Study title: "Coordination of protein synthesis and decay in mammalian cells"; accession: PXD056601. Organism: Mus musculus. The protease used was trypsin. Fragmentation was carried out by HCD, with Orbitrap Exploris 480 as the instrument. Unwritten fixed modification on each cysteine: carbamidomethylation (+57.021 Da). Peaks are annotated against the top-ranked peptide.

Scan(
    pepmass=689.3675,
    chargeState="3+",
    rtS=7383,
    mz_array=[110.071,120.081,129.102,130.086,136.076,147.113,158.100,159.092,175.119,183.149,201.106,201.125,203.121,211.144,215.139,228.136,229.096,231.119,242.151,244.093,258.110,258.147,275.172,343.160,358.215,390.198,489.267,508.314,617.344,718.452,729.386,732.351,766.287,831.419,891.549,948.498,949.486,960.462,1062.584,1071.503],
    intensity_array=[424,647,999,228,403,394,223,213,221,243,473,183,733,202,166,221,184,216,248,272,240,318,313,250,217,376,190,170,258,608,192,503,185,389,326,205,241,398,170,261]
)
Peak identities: 147.11 is y1 +K; 508.31 is y4 +FLT; 718.45 is y6 +PL; 1062.58 is y9 +NTE; 129.10 is y1-H2O; 130.09 is y1-NH3; 120.08 is F immonium
Sequence: ASSSTINLMVNTEPLFLTK
Assignment confidence: 0.60
Also possible: something unlisted (confidence 0.40)
Observed mass: 2065.081 Da